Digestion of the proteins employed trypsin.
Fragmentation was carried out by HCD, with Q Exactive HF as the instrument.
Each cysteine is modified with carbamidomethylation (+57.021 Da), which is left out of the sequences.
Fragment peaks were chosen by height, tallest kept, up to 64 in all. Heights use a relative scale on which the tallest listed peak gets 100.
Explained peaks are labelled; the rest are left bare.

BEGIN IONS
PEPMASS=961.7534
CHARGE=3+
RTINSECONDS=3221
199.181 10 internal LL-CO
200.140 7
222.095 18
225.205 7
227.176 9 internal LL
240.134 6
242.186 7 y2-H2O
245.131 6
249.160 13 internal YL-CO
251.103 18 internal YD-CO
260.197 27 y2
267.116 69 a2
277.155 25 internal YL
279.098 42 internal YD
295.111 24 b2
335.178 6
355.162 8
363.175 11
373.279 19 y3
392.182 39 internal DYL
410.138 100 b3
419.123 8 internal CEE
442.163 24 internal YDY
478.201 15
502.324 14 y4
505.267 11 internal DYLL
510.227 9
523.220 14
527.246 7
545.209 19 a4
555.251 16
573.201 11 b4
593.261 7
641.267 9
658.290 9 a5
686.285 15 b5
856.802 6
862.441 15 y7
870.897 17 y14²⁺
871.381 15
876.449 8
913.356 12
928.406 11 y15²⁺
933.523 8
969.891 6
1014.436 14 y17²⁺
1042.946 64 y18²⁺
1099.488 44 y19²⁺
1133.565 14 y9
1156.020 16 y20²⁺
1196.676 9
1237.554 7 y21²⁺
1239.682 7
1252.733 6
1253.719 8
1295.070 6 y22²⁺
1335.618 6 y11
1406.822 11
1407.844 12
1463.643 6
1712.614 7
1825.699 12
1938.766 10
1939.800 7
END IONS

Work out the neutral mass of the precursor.
In daltons, 2882.238, from (m/z − 1.00728) × 3.

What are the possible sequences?
MYDYLLGGDDNYQSDRDACEELLK (prob. 99%)

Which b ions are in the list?
b2, b3, b4 and b5.